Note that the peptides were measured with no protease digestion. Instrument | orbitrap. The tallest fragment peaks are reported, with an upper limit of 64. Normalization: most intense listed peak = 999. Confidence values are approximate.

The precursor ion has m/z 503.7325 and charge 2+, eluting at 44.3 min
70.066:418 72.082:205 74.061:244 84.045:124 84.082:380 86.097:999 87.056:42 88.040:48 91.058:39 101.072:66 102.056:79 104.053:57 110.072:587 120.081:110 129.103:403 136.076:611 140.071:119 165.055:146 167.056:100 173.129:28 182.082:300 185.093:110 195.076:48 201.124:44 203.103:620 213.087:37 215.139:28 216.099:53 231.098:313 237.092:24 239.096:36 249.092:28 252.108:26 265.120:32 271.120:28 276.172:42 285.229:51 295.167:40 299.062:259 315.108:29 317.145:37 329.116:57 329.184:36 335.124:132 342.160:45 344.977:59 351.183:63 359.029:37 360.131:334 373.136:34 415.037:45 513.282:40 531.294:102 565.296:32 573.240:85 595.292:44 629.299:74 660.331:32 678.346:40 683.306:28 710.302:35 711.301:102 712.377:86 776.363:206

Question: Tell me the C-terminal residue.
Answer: Tyrosine (Y).

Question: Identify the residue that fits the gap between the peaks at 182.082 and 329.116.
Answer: The observed gap, 147.034, agrees with the residue mass of methionine (M) with oxidation, 147.035.

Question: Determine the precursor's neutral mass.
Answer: Using (m/z − 1.00728) × 2, the mass is 1005.450 Da.

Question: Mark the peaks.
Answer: a1 (74.061), imm(E-18) (84.045), imm(K-17) (84.082), imm(E) (102.056), imm(M) (104.053), imm(F) (120.081), imm(Y) (136.076), y1 (182.082), a2 (203.103), b2-18 (213.087), b2 (231.098), y2-64 (265.120), y2 (329.116), y5-64 (565.296), y5 (629.299), b6-18 (660.331), b6 (678.346), y6 (776.363)

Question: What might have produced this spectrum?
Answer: {"TEFKATM(ox)Y": 0.99}

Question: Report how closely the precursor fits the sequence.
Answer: The computed m/z is 503.7311; the error is therefore +2.7 ppm.

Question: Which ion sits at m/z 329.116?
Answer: The peak at m/z 329.116 is y2: the last 2 residues (MY), charge 1+.

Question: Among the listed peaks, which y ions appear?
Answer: y1, y2, y5 and y6.

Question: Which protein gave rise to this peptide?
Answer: Interferon-induced protein with tetratricopeptide repeats 3 (IFIT3, O14879), residues 47 to 54.